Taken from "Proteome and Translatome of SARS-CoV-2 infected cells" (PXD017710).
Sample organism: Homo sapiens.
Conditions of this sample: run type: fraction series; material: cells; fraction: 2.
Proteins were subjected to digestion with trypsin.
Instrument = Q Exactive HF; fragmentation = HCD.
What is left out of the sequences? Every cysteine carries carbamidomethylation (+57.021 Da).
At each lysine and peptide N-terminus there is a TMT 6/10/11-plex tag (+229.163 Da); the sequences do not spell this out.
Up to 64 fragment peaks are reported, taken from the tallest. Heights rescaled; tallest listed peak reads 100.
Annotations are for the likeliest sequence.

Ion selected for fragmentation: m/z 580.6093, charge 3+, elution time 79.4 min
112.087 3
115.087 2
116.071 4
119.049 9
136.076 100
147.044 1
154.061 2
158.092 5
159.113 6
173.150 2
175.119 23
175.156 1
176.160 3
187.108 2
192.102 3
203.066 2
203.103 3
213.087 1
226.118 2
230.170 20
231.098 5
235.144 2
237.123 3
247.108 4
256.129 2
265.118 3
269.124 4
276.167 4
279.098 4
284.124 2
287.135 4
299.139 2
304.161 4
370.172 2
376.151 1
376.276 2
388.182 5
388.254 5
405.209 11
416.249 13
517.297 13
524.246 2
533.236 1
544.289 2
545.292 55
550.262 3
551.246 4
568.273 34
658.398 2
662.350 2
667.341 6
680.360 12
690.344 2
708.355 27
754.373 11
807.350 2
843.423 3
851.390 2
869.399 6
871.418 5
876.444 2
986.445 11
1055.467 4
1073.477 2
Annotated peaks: y1 +R at 175.12, y2 +E at 304.16, y3 +T at 405.21, y4 +Y at 568.27, y5 +V at 667.34, y6 +S at 754.37, y7 +D at 869.40, b1 +W at 416.25, b2 +E at 545.29, b3 +Y at 708.36, b4 +Y at 871.42, b5 +D at 986.45, b6 +S at 1073.48, y1-NH3 at 158.09, y2-NH3 at 287.14, y3-NH3 at 388.18, y4-H2O at 550.26, y4-NH3 at 551.25, y7-H2O at 851.39, b3-H2O at 690.34, b6-H2O at 1055.47, a1 at 388.25, a2 at 517.30, a3 at 680.36, a4 at 843.42, internal-SV-CO at 159.11, internal-SV at 187.11, internal-DS at 203.07, internal-TE-CO at 203.10, internal-TE-H2O at 213.09, internal-TE at 231.10, internal-YT-CO at 237.12, internal-YT-H2O at 247.11, internal-YT at 265.12, internal-YD at 279.10, immonium R-NH3 at 112.09, immonium Y at 136.08, intact tag at 230.17
Best candidate: WEYYDSVYTER
Est. probability: 99%
Not ruled out: none
Modifications: only the fixed ones | Calculated mass: 1738.8042 Da | Intensity explained: 87% | Bond coverage: 10 of 10 | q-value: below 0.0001 | Taxon: Homo sapiens | Neutral mass: 1738.806 Da | Residues whose order the peaks leave open: none